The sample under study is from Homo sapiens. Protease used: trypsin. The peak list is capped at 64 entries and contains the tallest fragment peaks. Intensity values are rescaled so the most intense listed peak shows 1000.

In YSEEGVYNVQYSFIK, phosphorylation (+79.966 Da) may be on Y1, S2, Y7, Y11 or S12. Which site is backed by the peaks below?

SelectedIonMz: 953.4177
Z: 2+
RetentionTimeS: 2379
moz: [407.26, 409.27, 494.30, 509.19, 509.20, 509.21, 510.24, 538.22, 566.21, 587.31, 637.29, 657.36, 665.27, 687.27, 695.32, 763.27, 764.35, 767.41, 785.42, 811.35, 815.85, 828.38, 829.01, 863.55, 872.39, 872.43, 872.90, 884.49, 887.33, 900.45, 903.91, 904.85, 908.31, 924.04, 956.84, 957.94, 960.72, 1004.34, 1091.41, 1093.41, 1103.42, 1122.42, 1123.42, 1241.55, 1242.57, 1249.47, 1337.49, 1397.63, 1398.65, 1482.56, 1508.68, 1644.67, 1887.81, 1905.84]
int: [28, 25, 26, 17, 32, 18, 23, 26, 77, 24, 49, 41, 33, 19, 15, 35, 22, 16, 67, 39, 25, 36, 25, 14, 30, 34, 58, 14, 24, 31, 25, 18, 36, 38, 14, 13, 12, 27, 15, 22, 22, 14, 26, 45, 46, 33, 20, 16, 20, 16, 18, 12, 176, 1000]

The ion evidence from y5+ at 657.36, y6+ at 785.42 and b7+ at 908.31 matches a modified Y7 and not a modification on Y11. Agreement with b5+ at 566.21, y13++ at 828.38 and y9+ at 1241.55 is found for Y7 but not for S2. The assignment to Y7 agrees with y5+ at 657.36, y6+ at 785.42 and b7+ at 908.31, while the assignment to S12 does not. It sits on Y7: YSEEGVY(ph)NVQYSFIK.

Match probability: 99%
Annotated peaks: y3+ 407.26; y4+ 494.30; b4+ 509.19; b5+ 566.21; y5+ 657.36; b6+ 665.27; y6-H2O+ 767.41; y6+ 785.42; y13++ 828.38; y7+ 884.49; b7+ 908.31; b8-H2O+ 1004.34; b9-H2O+ 1103.42; y9+ 1241.55; b10+ 1249.47; y11+ 1397.63; b12-NH3+ 1482.56; y12-H2O+ 1508.68; prec+ 1905.84